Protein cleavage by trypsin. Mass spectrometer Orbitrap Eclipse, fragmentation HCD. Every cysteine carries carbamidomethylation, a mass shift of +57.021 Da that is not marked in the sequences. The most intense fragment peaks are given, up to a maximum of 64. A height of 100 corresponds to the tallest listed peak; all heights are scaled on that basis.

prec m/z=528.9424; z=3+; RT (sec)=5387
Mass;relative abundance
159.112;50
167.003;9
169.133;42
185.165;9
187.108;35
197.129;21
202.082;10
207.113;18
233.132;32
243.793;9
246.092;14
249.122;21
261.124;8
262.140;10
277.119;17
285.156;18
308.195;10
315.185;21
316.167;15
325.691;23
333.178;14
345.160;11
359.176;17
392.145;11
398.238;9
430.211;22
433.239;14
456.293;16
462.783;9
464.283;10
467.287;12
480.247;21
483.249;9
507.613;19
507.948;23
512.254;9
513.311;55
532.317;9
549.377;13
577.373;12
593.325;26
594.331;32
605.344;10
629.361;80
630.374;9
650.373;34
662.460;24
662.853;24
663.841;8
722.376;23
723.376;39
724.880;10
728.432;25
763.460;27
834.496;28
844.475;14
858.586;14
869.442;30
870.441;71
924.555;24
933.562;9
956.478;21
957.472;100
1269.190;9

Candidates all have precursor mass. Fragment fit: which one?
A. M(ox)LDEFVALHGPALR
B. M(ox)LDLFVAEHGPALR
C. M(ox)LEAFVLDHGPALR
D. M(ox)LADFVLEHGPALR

Option A. Counting the matched b and y ions gives 11 for A, 7 for B, 6 for C and 6 for D.

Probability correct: 0.99
Matched peaks: 456.29 -> y4, 513.31 -> y5, 650.37 -> y6, 325.69 -> y6²⁺, 763.46 -> y7, 834.50 -> y8, 933.56 -> y9, 467.29 -> y9²⁺, 605.34 -> y11²⁺, 662.85 -> y12²⁺, 261.12 -> b2, 197.13 -> b2-CH4SO, 233.13 -> a2, 507.61 -> prec-CH4SO³⁺, 507.95 -> prec-CH4SO³⁺ iso1
Another precursor seems to contribute: VSFELFADK (2+, m/z 528.27): 187.11 -> b2, 262.14 -> y2, 333.18 -> y3, 480.25 -> y4, 722.38 -> y6, 723.38 -> b6, 869.44 -> y7, 956.48 -> y8